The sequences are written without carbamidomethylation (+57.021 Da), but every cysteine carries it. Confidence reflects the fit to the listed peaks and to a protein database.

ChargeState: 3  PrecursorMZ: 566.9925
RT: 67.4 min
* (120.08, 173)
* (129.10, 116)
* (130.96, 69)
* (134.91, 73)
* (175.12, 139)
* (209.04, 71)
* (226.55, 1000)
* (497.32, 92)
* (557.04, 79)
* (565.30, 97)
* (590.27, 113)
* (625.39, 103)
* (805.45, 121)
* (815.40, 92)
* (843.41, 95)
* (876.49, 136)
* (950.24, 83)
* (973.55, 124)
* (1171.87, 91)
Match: RAGLVAGTPAFQELLR (0.90)
PTMs: none; Elemental formula: C76H127N23O21; Theoretical neutral mass: 1697.9577 Da; Precursor error: -1.2 ppm; Backbone bonds with an ion: 6 of 15; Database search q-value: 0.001; Order taken from the database: R1-V5, A6-G7, F11-L15
Peaks accounted for: y1 (175.12), y6 (805.45), y7 (876.49), y8 (973.55), b5 (497.32), b7 (625.39), immonium F (120.08)

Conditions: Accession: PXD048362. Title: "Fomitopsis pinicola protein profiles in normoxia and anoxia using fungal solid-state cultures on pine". The sample derives from Fomitopsis pinicola. Enzyme used for proteolysis: trypsin. Mass spectrometer: Orbitrap Exploris 480.